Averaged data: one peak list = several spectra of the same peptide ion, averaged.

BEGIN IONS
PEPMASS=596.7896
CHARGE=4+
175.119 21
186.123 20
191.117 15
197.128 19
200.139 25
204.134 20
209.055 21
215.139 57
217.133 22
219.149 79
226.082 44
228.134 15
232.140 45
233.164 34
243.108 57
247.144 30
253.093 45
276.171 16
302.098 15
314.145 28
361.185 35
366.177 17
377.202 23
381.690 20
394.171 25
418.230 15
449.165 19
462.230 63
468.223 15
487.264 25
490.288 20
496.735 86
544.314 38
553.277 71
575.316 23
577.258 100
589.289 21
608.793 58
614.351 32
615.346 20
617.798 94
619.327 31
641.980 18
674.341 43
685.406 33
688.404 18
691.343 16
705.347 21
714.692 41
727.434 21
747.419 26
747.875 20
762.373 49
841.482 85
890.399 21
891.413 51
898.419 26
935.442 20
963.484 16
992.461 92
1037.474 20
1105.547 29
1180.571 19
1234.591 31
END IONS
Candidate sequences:
1) NQAFKNGEFIEITEK(cm)DTEGR - 90%
Formula: C102H158N28O38
Share of listed intensity explained: 20%
Bonds covered: 9 of 19
From protein: Alkyl hydroperoxide reductase C (ahpC, P0AE08)
Protein's organism: Escherichia coli
Ions assigned:
* 175.119 = y1
* 226.082 = b2-NH3
* 232.140 = y2
* 243.108 = b2
* 314.145 = b3
* 361.185 = y3
* 462.230 = y4
* 577.258 = y5
* 641.980 = y16+++
* 898.419 = y15++

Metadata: The sample was taken from Escherichia coli. The data were collected using HCD fragmentation.